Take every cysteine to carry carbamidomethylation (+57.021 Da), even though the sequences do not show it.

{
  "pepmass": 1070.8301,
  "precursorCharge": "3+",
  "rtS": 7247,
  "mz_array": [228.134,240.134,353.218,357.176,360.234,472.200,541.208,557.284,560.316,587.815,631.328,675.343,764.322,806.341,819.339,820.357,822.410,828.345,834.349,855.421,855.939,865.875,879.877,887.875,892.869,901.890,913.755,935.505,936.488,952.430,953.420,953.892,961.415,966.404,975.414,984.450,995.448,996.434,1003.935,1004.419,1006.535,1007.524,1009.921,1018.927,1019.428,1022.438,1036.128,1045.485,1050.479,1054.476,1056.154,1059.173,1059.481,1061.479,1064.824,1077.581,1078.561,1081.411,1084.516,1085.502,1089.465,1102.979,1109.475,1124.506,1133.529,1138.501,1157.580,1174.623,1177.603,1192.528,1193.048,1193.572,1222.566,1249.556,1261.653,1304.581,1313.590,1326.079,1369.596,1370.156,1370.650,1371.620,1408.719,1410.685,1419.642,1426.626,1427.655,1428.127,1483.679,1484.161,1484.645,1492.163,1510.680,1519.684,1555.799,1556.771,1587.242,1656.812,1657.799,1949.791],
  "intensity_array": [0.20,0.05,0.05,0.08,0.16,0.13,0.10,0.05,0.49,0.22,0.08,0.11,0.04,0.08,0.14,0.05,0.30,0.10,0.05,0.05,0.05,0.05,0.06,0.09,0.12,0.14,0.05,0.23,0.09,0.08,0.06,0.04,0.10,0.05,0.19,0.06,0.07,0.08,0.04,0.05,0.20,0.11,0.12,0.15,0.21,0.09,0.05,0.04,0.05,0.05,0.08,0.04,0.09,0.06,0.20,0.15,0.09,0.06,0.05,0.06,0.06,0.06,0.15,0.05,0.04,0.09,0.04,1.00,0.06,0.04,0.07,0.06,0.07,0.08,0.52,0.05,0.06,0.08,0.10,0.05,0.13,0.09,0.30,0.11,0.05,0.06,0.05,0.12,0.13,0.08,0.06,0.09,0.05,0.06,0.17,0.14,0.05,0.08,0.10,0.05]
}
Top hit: NLEDLQNTDSISWTFFSPAAIFDAEGKR with a calcium ion in place of two protons (+37.947 Da) (unlocalised)
Confidence: probable
Other candidates: none found
Taxon: Bacillus atrophaeus
Measured neutral mass: 3209.468 Da
Explained peaks: b2 at 228.13; int. PAA at 240.13; int. PAAI at 353.22; b3 at 357.18; y3 at 360.23; b4 at 472.20; y5 at 560.32; y11^2 at 587.82; y12^2 at 631.33; y6 at 675.34; y7 at 822.41; y8 at 935.51; y9 at 1006.54; precursor-H2O^3 at 1064.82; y10 at 1077.58; b9 at 1081.41; y20-NH3^2 at 1133.53; y11-NH3 at 1157.58; y11 at 1174.62; y21^2 at 1192.53; y22^2 at 1249.56; y12 at 1261.65; y23-H2O^2 at 1304.58; y23^2 at 1313.59; y24^2 at 1370.16; y24^2 isotope at 1370.65; y13 at 1408.72; y25^2 at 1427.66; y26-NH3^2 at 1483.68; y26^2 at 1492.16; y14 at 1555.80; y15 at 1656.81; b16 at 1949.79

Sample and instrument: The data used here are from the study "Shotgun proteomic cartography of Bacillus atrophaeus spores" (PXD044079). The sample analysed here came from Bacillus atrophaeus ATCC 9372. Proteolysis: trypsin. Instrument: Q Exactive HF.